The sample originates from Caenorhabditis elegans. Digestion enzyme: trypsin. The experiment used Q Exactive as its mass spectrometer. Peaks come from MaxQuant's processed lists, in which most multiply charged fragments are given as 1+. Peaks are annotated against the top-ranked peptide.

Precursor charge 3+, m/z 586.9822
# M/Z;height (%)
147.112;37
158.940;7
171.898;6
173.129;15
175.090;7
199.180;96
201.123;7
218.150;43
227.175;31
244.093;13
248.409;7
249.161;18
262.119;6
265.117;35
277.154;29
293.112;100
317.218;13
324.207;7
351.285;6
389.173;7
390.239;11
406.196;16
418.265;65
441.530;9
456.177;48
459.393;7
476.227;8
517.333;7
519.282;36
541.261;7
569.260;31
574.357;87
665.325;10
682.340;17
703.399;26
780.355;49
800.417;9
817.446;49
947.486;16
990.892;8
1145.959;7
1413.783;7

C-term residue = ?
K = lysine.

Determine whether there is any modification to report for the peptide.
No, none to report.

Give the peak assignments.
147.112 is y1+ +K | 218.150 is y2+ +A | 317.218 is y3+ +V | 418.265 is y4+ +T | 517.333 is y5+ +V | 574.357 is y6+ +G | 703.399 is y7+ +E | 817.446 is y8+ +N | 227.175 is b2+ +LI | 390.239 is b3+ +Y | 519.282 is b4+ +E | 682.340 is b5+ +Y | 201.123 is y2-NH3+ | 800.417 is y8-NH3+ | 947.486 is y9-NH3+ | 199.180 is a2+ | 244.093 is int. NE | 249.161 is int. IY-CO | 262.119 is int. FN | 265.117 is int. YE-CO | 277.154 is int. IY | 293.112 is int. YE | 406.196 is int. IYE | 456.177 is int. YEY | 569.260 is int. IYEY

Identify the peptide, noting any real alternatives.
LIYEYLFNEGVTVAK
Conf.: secure, 99%

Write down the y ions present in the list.
y1, y2, y3, y4, y5, y6, y7 and y8.

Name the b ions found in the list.
b2, b3, b4 and b5.

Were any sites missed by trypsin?
Zero missed sites.

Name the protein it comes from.
Plectin/eS10 N-terminal domain-containing protein (rps-10, O01869), residues 10 to 24.